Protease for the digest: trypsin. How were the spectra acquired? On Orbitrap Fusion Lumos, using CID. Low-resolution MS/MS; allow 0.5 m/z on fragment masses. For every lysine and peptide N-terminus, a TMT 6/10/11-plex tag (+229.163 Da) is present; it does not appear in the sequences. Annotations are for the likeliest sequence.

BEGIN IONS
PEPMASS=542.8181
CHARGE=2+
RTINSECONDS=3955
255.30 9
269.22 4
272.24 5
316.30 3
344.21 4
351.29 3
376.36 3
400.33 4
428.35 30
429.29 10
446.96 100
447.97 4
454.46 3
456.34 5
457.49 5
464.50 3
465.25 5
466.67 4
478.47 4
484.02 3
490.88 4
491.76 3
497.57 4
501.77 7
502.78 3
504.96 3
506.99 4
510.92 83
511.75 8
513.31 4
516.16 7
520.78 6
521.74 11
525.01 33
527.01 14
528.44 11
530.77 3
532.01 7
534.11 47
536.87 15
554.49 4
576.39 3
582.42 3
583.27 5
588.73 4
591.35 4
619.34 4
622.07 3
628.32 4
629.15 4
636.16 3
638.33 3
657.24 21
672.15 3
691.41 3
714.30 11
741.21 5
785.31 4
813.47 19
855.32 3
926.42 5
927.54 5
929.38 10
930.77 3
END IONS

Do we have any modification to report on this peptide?
Modifications to report: none.

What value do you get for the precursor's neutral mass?
Evaluating 2 × (m/z − 1.00728) gives 1083.622 Da.

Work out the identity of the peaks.
y(2) +PR at 272.24, y(4) +GV at 428.35, y(6) +AE at 628.32, b(1) +N at 344.21, b(3) +LA at 528.44, b(4) +E at 657.24, b(5) +G at 714.30, b(6) +V at 813.47, y(2)-NH3 at 255.30, a(1) at 316.30, p-H2O²⁺ at 534.11

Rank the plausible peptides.
NLAEGVPR
P(correct): 0.98
Other possibilities: none

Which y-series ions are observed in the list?
y2, y4 and y6.